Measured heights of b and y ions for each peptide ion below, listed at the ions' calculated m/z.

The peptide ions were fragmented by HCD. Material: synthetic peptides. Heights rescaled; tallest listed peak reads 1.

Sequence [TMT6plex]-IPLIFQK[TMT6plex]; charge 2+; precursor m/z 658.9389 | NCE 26
343.254 (I=0.880) "b1"
376.276 (I=0.040) "y1"
487.815 (I=0.150) "y6++"
504.334 (I=0.040) "y2"
553.391 (I=0.030) "b3"
651.403 (I=0.090) "y3"
666.475 (I=0.060) "b4"
764.487 (I=0.050) "y4"
813.544 (I=0.020) "b5"
877.571 (I=0.010) "y5"
941.602 (I=0.020) "b6"
974.624 (I=1.000) "y6"

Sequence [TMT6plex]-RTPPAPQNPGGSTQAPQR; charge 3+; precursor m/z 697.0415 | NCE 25
175.119 (I=0.110) "y1"
341.216 (I=0.040) "b4++"
376.734 (I=0.200) "b5++"
386.271 (I=0.050) "b1"
400.230 (I=0.120) "y3"
425.261 (I=0.110) "b6++"
471.267 (I=0.070) "y4"
487.319 (I=0.130) "b2"
489.290 (I=0.360) "b7++"
499.754 (I=0.550) "y10++"
546.312 (I=1.000) "b8++"
556.776 (I=0.080) "y11++"
594.838 (I=0.090) "b9++"
599.326 (I=0.050) "y5"
623.349 (I=0.080) "b10++"
651.859 (I=0.060) "b11++"
669.331 (I=0.230) "y13++"
695.375 (I=0.080) "b12++"
700.374 (I=0.050) "y6"
745.899 (I=0.060) "b13++"
752.462 (I=0.270) "b5"
787.406 (I=0.080) "y7"
801.903 (I=0.300) "y16++"
809.929 (I=0.150) "b14++"
844.427 (I=0.110) "y8"
845.447 (I=0.260) "b15++"
901.449 (I=0.220) "y9"
958.003 (I=0.110) "b17++"
977.573 (I=0.110) "b7"
998.501 (I=0.800) "y10"
1091.616 (I=0.310) "b8"
1112.544 (I=0.220) "y11"
1337.656 (I=0.040) "y13"

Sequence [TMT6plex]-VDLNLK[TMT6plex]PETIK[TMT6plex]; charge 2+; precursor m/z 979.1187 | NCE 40
329.239 (I=0.180) "b1"
376.276 (I=0.530) "y1"
444.266 (I=0.780) "b2"
489.360 (I=0.140) "y2"
557.350 (I=0.230) "b3"
571.371 (I=0.080) "b6++"
587.384 (I=0.060) "y6++"
590.407 (I=0.220) "y3"
643.926 (I=0.030) "y7++"
671.393 (I=0.550) "b4"
684.419 (I=0.060) "b8++"
719.450 (I=0.040) "y4"
734.942 (I=0.030) "b9++"
757.490 (I=0.110) "y9++"
784.477 (I=0.310) "b5"
815.003 (I=0.040) "y10++"
816.503 (I=1.000) "y5"
1141.734 (I=0.370) "b6"
1173.761 (I=0.130) "y6"
1286.845 (I=0.050) "y7"
1367.830 (I=0.060) "b8"

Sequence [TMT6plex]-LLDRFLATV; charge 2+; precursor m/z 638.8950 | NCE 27
118.086 (I=0.030) "y1"
219.134 (I=0.480) "y2"
290.171 (I=0.090) "y3"
343.254 (I=0.410) "b1"
364.237 (I=0.150) "b4++"
437.771 (I=0.120) "b5++"
456.338 (I=0.130) "b2"
494.313 (I=0.240) "b6++"
529.832 (I=0.470) "b7++"
571.365 (I=0.960) "b3"
580.355 (I=1.000) "b8++"
706.425 (I=0.760) "y6"
821.452 (I=0.100) "y7"
934.536 (I=0.180) "y8"
1058.656 (I=0.090) "b7"

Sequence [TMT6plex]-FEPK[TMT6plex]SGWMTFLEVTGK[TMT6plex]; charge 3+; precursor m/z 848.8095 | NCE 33
376.276 (I=0.400) "y1"
377.239 (I=0.140) "b1"
433.297 (I=0.460) "y2"
480.800 (I=0.100) "b4++"
506.281 (I=0.400) "b2"
534.345 (I=1.000) "y3"
552.826 (I=0.110) "b6++"
633.413 (I=0.600) "y4"
645.866 (I=0.360) "b7++"
711.386 (I=0.490) "b8++"
761.910 (I=0.660) "b9++"
762.456 (I=0.970) "y5"
835.444 (I=0.810) "b10++"
875.540 (I=0.330) "y6"
891.986 (I=0.700) "b11++"
956.508 (I=0.700) "b12++"
1006.042 (I=0.360) "b13++"
1020.074 (I=0.250) "y14++"
1022.608 (I=0.140) "y7"
1056.566 (I=0.100) "b14++"
1084.595 (I=0.080) "y15++"
1085.076 (I=0.080) "b15++"
1123.656 (I=0.170) "y8"
1254.697 (I=0.060) "y9"

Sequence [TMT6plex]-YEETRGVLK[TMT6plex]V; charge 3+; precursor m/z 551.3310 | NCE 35
118.086 (I=0.010) "y1"
393.234 (I=0.050) "b1"
450.813 (I=0.020) "y6++"
454.737 (I=0.140) "b5++"
475.344 (I=0.160) "y2"
483.248 (I=0.020) "b6++"
501.337 (I=1.000) "y7++"
522.276 (I=0.160) "b2"
532.782 (I=0.020) "b7++"
565.858 (I=0.120) "y8++"
588.428 (I=0.180) "y3"
589.324 (I=0.020) "b8++"
630.380 (I=0.060) "y9++"
651.319 (I=0.390) "b3"
687.497 (I=0.030) "y4"
744.518 (I=0.140) "y5"
752.366 (I=0.030) "b4"

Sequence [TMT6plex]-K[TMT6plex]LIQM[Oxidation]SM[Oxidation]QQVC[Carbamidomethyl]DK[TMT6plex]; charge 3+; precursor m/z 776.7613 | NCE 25
294.218 (I=0.040) "b1++"
326.170 (I=0.050) "y3++"
350.760 (I=0.070) "b2++"
375.704 (I=0.030) "y4++"
376.276 (I=0.490) "y1"
407.302 (I=0.200) "b3++"
439.734 (I=0.030) "y5++"
471.331 (I=0.210) "b4++"
491.303 (I=0.210) "y2"
503.763 (I=0.050) "y6++"
544.849 (I=0.160) "b5++"
577.281 (I=0.050) "y7++"
587.428 (I=0.060) "b1"
588.365 (I=0.160) "b6++"
620.797 (I=0.030) "y8++"
651.333 (I=0.960) "y3"
661.882 (I=0.310) "b7++"
694.315 (I=0.020) "y9++"
700.512 (I=0.050) "b2"
725.912 (I=0.410) "b8++"
750.402 (I=1.000) "y4"
789.941 (I=0.550) "b9++"
813.596 (I=0.130) "b3"
839.475 (I=0.490) "b10++"
878.460 (I=0.280) "y5"
919.491 (I=0.070) "b11++"
941.655 (I=0.100) "b4"
977.004 (I=0.260) "b12++"
1006.519 (I=0.190) "y6"
1088.690 (I=0.050) "b5"
1153.554 (I=0.040) "y7"
1175.722 (I=0.030) "b6"
1240.586 (I=0.050) "y8"
1322.758 (I=0.040) "b7"
1515.680 (I=0.020) "y10"

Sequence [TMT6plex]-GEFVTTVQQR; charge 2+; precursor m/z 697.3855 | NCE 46
175.119 (I=0.570) "y1"
287.192 (I=0.230) "b1"
303.178 (I=0.120) "y2"
416.234 (I=0.850) "b2"
431.236 (I=0.120) "y3"
530.305 (I=0.080) "y4"
563.303 (I=1.000) "b3"
631.352 (I=0.060) "y5"
662.371 (I=0.440) "b4"
732.400 (I=0.050) "y6"
763.419 (I=0.210) "b5"
831.468 (I=0.020) "y7"
864.466 (I=0.080) "b6"
978.537 (I=0.040) "y8"

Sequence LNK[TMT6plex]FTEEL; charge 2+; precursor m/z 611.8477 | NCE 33
132.102 (I=0.513) "y1"
228.134 (I=0.211) "b2"
261.145 (I=0.171) "y2"
417.258 (I=0.158) "b5++"
481.779 (I=0.118) "b6++"
546.300 (I=0.329) "b7++"
555.306 (I=0.250) "y7++"
585.392 (I=1.000) "b3"
732.461 (I=0.710) "b4"
833.508 (I=0.540) "b5"
962.551 (I=0.513) "b6"
995.561 (I=0.184) "y6"
1091.593 (I=0.132) "b7"
1109.604 (I=0.105) "y7"

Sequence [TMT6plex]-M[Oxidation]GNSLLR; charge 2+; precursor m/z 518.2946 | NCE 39
175.119 (I=1.000) "y1"
288.203 (I=0.090) "y2"
377.206 (I=0.030) "b1"
401.287 (I=0.040) "y3"
488.319 (I=0.040) "y4"
548.270 (I=0.030) "b3"
602.362 (I=0.070) "y5"
635.302 (I=0.170) "b4"
659.383 (I=0.580) "y6"
748.386 (I=0.130) "b5"
861.470 (I=0.030) "b6"

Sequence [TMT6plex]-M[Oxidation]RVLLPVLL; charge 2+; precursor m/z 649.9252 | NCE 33
132.102 (I=0.040) "y1"
245.186 (I=0.370) "y2"
373.233 (I=0.040) "b4++"
377.206 (I=0.010) "b1"
429.775 (I=0.210) "b5++"
441.307 (I=0.210) "y4"
478.302 (I=0.340) "b6++"
527.836 (I=1.000) "b7++"
554.391 (I=0.030) "y5"
584.378 (I=1.000) "b8++"
745.459 (I=0.050) "b4"
766.544 (I=0.030) "y7"
858.543 (I=0.210) "b5"
922.645 (I=0.030) "y8"
1054.664 (I=0.210) "b7"
1167.749 (I=0.020) "b8"

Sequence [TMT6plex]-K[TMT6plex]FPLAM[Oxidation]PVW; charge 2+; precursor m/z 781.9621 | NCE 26
205.097 (I=0.020) "y1"
401.218 (I=0.170) "y3"
472.820 (I=0.030) "b4++"
508.339 (I=0.070) "b5++"
548.254 (I=0.030) "y4"
581.857 (I=0.430) "b6++"
587.428 (I=0.030) "b1"
630.383 (I=0.040) "b7++"
679.917 (I=1.000) "b8++"
734.497 (I=0.080) "b2"
829.428 (I=0.030) "y7"
944.633 (I=0.050) "b4"
976.496 (I=0.020) "y8"
1015.670 (I=0.110) "b5"
1162.706 (I=0.350) "b6"